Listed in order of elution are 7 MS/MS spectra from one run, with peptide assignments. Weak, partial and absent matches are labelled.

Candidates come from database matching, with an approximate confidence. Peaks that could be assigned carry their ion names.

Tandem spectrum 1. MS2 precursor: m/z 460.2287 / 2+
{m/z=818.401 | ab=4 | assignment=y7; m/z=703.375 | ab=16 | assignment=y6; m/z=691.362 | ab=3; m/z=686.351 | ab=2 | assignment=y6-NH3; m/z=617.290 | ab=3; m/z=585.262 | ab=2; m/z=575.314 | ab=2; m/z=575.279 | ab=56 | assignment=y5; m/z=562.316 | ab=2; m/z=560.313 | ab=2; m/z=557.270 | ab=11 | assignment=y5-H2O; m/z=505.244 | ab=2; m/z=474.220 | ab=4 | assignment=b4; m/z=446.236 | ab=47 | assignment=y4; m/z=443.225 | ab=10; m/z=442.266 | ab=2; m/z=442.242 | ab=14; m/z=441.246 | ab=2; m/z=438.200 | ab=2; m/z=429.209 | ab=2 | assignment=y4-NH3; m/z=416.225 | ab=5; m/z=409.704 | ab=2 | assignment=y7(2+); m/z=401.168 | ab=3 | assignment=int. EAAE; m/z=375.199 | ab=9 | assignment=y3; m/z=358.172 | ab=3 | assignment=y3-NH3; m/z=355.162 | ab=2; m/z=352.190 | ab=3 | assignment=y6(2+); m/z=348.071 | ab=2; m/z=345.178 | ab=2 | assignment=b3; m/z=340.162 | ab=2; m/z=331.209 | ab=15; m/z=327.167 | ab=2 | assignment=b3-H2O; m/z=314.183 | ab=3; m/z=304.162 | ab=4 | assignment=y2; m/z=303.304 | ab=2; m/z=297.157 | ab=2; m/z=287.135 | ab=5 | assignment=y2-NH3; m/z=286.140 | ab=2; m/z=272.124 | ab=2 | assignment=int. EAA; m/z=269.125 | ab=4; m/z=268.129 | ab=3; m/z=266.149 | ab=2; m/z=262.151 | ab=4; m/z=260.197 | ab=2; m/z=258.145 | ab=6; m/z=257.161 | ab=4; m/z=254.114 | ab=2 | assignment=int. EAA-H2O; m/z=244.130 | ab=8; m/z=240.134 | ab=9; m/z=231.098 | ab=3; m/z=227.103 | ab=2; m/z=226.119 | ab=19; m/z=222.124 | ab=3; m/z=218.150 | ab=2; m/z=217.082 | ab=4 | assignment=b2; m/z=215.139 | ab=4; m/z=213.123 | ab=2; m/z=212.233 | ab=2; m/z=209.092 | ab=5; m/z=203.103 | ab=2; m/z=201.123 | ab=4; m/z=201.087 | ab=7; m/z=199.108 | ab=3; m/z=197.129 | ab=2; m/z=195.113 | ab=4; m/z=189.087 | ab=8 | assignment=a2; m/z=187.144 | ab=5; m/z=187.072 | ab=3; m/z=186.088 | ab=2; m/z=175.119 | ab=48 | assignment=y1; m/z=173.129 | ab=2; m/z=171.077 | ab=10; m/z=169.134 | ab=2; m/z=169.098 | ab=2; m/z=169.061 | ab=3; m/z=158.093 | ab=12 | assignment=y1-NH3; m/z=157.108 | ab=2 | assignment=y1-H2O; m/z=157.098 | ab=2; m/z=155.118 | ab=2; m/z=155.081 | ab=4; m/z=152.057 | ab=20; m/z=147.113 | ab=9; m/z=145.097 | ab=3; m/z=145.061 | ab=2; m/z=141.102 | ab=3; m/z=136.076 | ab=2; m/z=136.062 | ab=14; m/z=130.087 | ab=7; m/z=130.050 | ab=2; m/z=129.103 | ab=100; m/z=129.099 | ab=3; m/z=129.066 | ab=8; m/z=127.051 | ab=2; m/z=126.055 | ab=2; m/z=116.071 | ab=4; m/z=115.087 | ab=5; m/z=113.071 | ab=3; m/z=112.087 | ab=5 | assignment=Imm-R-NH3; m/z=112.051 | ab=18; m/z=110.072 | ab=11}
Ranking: {"TDKEAAER": 0.99}
PTMs: none
Intensity explained: 37%
Bond coverage: 7 of 7
Neutral mass: 918.443 Da

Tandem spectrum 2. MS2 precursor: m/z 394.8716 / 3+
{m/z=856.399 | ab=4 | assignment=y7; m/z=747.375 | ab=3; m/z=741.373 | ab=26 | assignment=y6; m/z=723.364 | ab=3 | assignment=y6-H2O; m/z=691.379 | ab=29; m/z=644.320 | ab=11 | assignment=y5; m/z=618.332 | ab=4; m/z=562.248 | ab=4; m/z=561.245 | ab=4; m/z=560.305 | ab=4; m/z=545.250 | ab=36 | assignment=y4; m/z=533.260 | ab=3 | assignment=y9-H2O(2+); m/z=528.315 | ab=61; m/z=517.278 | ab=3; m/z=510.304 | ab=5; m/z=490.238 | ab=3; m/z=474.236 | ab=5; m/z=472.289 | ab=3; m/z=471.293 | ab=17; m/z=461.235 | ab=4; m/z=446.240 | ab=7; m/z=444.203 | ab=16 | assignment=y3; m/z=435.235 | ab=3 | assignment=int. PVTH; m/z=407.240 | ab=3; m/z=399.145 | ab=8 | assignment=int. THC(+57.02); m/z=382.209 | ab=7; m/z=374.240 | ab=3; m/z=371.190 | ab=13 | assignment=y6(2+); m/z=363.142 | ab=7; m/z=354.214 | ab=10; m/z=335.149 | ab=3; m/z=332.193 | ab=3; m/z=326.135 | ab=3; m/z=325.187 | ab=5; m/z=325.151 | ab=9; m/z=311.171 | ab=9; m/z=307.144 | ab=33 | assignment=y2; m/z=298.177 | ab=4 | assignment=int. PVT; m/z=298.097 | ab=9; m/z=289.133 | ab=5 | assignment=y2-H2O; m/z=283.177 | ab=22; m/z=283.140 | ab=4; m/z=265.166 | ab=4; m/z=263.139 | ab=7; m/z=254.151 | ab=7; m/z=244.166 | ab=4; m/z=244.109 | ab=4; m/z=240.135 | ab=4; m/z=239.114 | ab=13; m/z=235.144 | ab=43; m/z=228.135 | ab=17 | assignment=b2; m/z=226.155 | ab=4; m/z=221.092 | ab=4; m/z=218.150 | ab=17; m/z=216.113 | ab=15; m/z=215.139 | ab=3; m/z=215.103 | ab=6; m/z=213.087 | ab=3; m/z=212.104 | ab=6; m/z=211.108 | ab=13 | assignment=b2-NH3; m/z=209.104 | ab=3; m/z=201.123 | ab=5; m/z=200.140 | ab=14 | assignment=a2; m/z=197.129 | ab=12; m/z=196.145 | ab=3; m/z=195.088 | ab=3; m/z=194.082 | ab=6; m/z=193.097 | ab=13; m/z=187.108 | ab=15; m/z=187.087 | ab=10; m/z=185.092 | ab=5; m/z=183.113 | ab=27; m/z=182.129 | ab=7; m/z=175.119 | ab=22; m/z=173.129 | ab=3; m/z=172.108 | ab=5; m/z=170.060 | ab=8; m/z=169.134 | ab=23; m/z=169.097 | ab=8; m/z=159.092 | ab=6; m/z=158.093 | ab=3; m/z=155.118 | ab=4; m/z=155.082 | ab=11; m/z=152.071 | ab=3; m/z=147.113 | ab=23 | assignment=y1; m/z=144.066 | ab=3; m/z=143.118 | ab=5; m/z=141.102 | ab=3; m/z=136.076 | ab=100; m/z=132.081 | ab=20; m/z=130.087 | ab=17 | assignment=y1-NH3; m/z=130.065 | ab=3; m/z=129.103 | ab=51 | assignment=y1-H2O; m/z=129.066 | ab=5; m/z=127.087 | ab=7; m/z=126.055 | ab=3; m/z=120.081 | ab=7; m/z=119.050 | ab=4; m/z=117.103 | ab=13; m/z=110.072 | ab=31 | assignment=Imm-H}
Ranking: {"VQVDPVTHC(+57.02)K": 0.99}
PTMs: carbamidomethylation on C9
Intensity explained: 30%
Bond coverage: 8 of 9
Neutral mass: 1181.593 Da

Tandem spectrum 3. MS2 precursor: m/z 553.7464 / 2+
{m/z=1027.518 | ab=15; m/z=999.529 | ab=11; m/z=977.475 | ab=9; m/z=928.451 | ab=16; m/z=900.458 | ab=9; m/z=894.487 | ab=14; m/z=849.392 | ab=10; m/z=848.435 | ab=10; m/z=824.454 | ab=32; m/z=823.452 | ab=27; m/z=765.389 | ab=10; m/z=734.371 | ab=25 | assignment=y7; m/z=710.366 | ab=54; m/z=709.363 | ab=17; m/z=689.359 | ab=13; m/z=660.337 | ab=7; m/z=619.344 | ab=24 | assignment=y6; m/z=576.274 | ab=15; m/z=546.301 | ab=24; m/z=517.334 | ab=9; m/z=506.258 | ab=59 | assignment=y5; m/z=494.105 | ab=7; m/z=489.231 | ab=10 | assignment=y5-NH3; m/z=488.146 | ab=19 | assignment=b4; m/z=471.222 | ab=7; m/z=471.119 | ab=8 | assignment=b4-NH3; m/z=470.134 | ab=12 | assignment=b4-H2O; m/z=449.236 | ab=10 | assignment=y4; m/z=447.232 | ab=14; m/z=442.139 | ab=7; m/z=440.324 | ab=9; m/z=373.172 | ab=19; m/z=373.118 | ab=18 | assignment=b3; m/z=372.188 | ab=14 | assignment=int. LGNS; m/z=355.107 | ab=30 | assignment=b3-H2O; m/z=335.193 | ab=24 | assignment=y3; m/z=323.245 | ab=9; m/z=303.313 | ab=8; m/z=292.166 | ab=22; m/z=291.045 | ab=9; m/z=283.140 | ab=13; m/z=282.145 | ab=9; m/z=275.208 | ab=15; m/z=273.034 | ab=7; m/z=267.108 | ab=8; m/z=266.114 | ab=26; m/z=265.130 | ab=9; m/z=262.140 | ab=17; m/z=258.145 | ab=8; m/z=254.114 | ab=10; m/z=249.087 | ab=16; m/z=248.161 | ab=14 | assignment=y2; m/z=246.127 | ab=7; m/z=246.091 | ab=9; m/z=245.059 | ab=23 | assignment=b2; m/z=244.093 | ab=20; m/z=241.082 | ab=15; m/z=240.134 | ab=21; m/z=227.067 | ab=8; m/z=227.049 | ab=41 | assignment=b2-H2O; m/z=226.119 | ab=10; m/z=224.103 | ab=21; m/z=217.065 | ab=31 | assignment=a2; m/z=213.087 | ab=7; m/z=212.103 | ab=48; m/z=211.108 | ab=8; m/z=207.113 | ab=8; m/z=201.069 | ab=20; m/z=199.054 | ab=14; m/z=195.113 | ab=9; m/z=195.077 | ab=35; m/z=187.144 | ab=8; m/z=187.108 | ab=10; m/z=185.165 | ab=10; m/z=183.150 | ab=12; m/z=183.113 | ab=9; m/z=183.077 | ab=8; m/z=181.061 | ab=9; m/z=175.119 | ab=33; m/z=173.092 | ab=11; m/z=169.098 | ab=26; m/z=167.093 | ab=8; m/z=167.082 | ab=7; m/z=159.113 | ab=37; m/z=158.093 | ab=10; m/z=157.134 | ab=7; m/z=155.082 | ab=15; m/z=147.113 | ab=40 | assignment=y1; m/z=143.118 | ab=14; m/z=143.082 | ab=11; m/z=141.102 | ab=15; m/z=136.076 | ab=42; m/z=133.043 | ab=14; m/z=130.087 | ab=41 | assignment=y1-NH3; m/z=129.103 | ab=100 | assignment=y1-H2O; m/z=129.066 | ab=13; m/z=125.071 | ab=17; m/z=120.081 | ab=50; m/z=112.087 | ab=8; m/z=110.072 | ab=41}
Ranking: {"C(+39.99)TQDLGNSTK": 0.75}
Neutral mass: 1105.478 Da

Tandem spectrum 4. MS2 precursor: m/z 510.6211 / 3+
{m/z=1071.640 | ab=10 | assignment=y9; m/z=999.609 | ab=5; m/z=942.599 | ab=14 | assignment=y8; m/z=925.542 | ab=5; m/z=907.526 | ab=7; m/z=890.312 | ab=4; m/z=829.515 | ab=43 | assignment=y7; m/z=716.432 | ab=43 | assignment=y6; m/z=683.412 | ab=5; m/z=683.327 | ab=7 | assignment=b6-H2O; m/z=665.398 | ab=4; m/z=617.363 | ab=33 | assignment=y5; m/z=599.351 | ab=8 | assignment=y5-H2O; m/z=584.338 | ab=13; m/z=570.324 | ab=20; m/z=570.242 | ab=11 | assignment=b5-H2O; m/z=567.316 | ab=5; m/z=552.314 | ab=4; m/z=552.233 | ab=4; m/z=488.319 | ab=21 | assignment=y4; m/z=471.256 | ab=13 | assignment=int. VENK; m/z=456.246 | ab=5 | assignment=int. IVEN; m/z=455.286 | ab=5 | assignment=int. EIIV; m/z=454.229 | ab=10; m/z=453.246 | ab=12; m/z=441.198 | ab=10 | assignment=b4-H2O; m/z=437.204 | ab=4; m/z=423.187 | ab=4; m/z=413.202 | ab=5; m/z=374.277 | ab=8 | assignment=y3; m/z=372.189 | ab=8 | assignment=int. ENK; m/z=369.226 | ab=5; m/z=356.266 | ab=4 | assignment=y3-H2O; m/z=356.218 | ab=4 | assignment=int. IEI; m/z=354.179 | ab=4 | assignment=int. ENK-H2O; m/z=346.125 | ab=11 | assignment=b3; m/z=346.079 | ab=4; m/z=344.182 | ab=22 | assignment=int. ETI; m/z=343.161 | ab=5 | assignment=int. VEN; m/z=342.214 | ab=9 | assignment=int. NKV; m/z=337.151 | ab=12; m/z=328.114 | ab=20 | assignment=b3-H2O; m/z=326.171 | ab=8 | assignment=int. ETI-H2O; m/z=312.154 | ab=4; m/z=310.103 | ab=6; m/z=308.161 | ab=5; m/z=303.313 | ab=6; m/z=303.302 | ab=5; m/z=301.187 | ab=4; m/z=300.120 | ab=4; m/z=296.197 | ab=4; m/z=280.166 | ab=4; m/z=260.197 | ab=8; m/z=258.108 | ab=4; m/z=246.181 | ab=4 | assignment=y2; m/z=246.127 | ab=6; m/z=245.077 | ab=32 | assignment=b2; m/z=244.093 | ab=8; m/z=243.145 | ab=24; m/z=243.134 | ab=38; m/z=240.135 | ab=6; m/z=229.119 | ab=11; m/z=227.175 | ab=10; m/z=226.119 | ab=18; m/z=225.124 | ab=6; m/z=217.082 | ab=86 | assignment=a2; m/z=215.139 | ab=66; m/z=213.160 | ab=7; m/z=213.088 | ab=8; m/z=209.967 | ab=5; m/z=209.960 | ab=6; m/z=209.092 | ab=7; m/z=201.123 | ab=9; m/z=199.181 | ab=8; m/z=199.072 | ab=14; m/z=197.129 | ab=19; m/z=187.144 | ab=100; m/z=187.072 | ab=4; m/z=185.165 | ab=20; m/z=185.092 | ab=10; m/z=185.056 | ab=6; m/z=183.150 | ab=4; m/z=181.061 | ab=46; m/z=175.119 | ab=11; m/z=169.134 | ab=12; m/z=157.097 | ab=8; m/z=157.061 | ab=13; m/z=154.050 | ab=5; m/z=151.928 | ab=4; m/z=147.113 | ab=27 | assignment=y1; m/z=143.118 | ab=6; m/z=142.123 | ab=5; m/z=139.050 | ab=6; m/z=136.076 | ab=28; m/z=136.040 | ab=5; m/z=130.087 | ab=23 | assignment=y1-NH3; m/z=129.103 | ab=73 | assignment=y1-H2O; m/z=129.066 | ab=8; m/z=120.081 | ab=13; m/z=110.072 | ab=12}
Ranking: {"DETIEIIVENKVK": 0.99}
PTMs: none
Intensity explained: 42%
Bond coverage: 11 of 12
Neutral mass: 1528.841 Da

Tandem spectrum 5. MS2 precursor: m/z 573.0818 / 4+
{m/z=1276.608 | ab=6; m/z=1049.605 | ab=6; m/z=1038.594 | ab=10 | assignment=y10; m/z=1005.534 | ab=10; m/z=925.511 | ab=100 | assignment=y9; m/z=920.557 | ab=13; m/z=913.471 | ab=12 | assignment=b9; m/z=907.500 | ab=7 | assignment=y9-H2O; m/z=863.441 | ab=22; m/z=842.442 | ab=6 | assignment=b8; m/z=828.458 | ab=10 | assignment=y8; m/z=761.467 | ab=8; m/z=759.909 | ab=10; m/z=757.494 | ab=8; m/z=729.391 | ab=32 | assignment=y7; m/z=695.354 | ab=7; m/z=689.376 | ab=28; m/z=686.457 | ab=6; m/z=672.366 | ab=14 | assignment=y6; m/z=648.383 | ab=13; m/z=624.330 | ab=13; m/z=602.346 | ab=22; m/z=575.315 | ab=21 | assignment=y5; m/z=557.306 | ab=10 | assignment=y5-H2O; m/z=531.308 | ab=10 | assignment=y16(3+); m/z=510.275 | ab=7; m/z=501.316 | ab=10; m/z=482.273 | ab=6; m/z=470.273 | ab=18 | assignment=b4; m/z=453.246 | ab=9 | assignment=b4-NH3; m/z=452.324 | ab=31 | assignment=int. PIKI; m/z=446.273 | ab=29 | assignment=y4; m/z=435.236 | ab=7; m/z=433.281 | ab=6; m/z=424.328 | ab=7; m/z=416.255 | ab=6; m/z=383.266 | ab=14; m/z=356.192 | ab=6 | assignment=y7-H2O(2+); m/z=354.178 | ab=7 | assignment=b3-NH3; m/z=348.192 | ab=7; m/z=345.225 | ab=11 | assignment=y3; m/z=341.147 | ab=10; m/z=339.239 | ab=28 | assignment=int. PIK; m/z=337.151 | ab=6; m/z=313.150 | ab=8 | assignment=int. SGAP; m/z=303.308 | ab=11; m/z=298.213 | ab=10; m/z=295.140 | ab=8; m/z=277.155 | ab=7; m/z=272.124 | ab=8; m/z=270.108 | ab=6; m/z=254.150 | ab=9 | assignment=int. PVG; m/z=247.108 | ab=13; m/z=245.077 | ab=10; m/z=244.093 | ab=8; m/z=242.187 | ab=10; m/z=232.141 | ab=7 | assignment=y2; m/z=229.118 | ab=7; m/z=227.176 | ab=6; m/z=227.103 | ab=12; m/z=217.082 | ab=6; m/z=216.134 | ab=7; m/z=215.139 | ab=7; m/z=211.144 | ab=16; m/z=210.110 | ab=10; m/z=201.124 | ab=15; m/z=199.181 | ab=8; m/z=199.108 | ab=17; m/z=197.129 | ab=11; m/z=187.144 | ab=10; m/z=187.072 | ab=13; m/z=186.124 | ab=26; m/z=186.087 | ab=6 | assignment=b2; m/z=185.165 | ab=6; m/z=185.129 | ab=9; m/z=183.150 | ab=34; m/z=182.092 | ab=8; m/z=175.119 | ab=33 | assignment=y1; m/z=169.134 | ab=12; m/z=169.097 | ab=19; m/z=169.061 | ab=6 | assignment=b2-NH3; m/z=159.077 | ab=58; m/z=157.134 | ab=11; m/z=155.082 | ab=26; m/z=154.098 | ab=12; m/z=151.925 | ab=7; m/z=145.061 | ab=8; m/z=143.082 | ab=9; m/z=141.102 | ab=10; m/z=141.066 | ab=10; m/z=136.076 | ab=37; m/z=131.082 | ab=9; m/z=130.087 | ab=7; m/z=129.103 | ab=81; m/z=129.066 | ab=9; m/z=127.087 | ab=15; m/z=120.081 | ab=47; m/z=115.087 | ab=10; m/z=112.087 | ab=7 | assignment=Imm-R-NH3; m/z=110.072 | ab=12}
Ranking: {"GQK(+57.02)VLDSGAPIKIPVGPETLGR": 0.70, "(+57.02)-GQKVLDSGAPIKIPVGPETLGR": 0.05}
Localization is not certain.
Neutral mass: 2288.298 Da

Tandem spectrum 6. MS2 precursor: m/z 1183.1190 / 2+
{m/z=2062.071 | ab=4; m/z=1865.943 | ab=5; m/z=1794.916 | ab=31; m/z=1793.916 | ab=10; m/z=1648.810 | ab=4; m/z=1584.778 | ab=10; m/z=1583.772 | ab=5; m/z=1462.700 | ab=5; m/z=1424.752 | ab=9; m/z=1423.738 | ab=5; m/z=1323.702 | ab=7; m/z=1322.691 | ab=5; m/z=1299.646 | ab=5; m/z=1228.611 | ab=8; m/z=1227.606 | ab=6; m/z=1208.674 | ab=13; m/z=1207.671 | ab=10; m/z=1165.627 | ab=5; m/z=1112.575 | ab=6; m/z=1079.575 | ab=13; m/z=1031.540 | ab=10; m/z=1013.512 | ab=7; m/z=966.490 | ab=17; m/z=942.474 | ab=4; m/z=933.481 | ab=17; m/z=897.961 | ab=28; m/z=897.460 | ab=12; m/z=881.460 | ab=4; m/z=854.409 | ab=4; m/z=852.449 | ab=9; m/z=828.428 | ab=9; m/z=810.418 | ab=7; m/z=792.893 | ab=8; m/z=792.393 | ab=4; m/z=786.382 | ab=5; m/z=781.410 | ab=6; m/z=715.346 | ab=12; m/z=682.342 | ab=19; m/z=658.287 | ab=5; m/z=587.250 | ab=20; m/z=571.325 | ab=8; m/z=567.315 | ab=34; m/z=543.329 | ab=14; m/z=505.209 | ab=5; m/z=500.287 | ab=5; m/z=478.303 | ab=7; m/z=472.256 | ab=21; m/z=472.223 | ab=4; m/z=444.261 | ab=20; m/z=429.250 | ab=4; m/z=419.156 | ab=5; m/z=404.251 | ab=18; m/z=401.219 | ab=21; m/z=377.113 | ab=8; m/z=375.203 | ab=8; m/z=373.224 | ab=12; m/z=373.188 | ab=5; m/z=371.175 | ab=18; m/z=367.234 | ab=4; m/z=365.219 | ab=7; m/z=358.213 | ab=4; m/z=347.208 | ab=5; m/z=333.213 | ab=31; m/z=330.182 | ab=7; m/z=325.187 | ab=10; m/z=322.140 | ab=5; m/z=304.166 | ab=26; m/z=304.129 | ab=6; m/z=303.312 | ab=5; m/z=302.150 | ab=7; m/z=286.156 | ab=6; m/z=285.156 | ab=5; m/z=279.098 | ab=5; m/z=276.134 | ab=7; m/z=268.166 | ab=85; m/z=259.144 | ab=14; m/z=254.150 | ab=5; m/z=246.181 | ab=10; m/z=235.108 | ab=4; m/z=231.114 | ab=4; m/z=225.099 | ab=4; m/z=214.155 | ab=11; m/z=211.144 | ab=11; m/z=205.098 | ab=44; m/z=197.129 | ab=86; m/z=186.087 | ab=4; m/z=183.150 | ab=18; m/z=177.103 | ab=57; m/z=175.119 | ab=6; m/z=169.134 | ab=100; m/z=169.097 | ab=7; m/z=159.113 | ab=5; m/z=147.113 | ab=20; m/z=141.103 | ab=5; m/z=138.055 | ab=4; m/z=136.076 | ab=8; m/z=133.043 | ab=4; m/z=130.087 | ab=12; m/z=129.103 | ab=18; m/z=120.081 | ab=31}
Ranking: unidentified
Neutral mass: 2364.223 Da

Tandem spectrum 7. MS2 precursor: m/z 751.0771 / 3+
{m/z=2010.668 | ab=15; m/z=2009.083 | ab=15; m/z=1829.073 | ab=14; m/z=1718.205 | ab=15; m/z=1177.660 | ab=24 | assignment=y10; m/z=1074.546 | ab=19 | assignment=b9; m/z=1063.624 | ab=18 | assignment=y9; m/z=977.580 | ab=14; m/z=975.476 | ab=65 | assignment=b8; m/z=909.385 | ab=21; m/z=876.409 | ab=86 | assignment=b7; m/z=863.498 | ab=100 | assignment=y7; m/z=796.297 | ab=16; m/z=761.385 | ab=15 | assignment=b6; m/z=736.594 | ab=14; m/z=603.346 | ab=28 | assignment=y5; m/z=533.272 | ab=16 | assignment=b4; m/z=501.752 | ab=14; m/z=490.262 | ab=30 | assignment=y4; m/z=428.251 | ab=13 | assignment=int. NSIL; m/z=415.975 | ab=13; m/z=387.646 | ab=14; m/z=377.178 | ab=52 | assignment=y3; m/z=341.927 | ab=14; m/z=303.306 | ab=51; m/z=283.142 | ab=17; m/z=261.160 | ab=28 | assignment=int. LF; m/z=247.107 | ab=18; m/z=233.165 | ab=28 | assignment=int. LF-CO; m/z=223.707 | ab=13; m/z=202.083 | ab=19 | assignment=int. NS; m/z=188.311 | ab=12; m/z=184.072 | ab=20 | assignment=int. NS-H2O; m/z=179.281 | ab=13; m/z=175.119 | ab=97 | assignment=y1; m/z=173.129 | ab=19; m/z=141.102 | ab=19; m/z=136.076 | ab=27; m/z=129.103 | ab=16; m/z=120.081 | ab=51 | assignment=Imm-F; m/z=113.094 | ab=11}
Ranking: {"KFAE(+57.02)VEDVVNSILFLLSDR": 0.35, "K(+57.02)FAEVEDVVNSILFLLSDR": 0.25, "(+57.02)-KFAEVEDVVNSILFLLSDR": 0.05}
Localization is not certain.
Neutral mass: 2250.209 Da

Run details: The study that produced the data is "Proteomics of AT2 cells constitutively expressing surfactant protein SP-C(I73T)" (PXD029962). Organism(s): Mus musculus. Conditions of this sample: strain: C57BL/6J; material: isolated lung alveolar type 2 cells; genotype: Sftpc I73T knock-in with Emc3 deletion in AT2 cells (I73T/CreERT;Emc3 flox/flox). Peptides were generated by digestion with trypsin. The fragmentation method was HCD, and the measurements were made on Q Exactive HF.